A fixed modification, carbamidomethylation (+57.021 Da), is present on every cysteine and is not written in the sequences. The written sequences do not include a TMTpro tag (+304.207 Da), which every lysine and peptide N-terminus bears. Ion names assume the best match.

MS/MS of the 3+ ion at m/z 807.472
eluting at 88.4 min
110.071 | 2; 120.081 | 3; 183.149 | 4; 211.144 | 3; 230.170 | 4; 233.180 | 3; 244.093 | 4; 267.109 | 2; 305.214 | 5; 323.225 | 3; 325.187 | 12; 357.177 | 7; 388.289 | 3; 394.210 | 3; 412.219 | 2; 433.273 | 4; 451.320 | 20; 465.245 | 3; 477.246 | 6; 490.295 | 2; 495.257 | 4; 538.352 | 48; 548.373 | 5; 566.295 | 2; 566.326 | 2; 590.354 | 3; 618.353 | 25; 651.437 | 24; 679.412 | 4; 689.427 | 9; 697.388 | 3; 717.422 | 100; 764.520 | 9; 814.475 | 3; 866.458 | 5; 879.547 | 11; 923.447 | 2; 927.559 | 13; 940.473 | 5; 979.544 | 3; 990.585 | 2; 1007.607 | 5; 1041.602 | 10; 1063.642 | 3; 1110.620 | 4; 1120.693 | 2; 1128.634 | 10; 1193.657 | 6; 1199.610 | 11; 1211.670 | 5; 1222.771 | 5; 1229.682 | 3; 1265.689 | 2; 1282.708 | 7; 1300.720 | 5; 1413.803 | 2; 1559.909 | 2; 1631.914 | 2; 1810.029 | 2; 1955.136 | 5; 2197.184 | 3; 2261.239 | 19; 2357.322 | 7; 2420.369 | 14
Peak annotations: b4 (717.422) | y2 (538.352) | b3 (618.353) | y3 (651.437) | y1 (451.320) | b6 (927.559) | int. QVP (325.187) | y5 (879.547) | b7 (1041.602) | b8 (1128.634) | a4 (689.427) | y4 (764.520) | b10-H2O (1282.708) | int. LQD (357.177) | y6 (1007.607) | b10 (1300.720) | b9-H2O (1211.670) | whole tag (305.214) | b1 (433.273) | int. QD (244.093) | int. PL-CO (183.149) | b8-H2O (1110.620) | b5 (814.475) | a3 (590.354) | b9 (1229.682) | int. PL (211.144) | b11 (1413.803) | y6-NH3 (990.585) | y7 (1120.693) | int. PLNS (412.219) | b2 (490.295)
Hits:
  QGQVPLNSTALQDLISK 99%
Monoisotopic mass: 2419.3932 Da | Bonds covered: 16 of 16 | Order taken from the database: none

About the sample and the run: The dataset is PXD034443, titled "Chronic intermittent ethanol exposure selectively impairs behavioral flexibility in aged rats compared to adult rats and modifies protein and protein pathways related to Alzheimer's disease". The analysed material came from Rattus norvegicus. Sample conditions: material: hippocampus; time: aged (70 weeks old at start); tmt mix: ethanol gavage and water gavage rats; fraction: 10. For digestion, trypsin was used. The spectra were recorded on Q Exactive HF.